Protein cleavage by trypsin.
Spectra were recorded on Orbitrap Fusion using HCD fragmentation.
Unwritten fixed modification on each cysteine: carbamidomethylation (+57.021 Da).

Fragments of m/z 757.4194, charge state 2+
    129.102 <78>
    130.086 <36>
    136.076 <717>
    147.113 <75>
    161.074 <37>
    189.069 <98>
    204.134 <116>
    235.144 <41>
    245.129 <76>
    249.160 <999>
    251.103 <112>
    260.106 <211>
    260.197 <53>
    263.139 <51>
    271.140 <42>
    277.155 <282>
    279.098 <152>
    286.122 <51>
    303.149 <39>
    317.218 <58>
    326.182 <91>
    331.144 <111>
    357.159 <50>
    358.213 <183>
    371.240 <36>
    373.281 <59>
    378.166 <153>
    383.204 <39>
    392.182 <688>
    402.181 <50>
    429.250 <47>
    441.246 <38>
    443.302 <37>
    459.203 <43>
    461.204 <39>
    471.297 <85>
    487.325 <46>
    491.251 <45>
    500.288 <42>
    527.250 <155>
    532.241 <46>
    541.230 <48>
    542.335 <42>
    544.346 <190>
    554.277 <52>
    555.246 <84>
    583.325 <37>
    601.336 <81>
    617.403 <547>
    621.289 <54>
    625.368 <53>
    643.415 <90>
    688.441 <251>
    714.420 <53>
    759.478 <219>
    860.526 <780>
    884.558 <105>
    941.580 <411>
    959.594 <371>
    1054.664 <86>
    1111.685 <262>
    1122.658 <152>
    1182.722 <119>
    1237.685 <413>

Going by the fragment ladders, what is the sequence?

Precursor: m/z 757.4194; charge: 2+; neutral mass: 1512.824 Da.

With water plus a proton (19.018) as the starting point, the y ladder from the C-terminus reads:
y1 147.113: +128.095 = K
y2 260.197: +113.084 = L/I
y3 373.281: +113.084 = L/I
y5 617.403: +244.122 = perhaps F + P, or L/I + M (order unknown)
y6 688.441: +71.038 = A
y7 759.478: +71.037 = A
y8 860.526: +101.048 = T
y9 959.594: +99.068 = V
y10 1122.658: +163.064 = Y
y11 1237.685: +115.027 = D
Remaining mass between the last y ion and MH+: 276.15 = perhaps L/I + Y (order unknown)

b ladder, read from the N-terminal end, beginning with a proton (1.007):
b2 277.155: +276.148 = perhaps L/I + Y (order unknown)
b3 392.182: +115.027 = D
b4 555.246: +163.064 = Y

Result: {276.148}DYVTAA{244.122}LLK, incomplete where a mass is shown. Read L as L or I.

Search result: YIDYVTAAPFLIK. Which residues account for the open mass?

The gap of 276.148 is YI, calculated 276.147.
The gap of 244.122 is PF, calculated 244.121.
The peptide's calculated mass is 1512.823 Da.

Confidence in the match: 99%
Peak annotations:
ion	m/z
a2	249.160
y8	860.526
immonium Y	136.076
b3	392.182
y5	617.403
y11	1237.685
y9-H2O	941.580
y9	959.594
b2	277.155
y6	688.441
y7	759.478
internal PFL	358.213
a4	527.250
internal DYV	378.166
internal DY	279.098
y10	1122.658
internal DY-CO	251.103
y9-H2O 2+	471.297
b4	555.246
y1-H2O	129.102
internal PF	245.129
y1	147.113
y3	373.281
y2	260.197
internal YV	263.139
internal APFL	429.250
internal IDYV	491.251
internal YV-CO	235.144
y1-NH3	130.086
Probable second peptide in the scan: GMAAAGLGGALVGGLIGK (2+, m/z 756.93): b2 189.069, y2 204.134, b3 260.106, y3 317.218, b4 331.144, b5 402.181, b6 459.203, y5 487.325, y6 544.346, y7 643.415, y10 884.558, y12 1054.664, y13 1111.685, y14 1182.722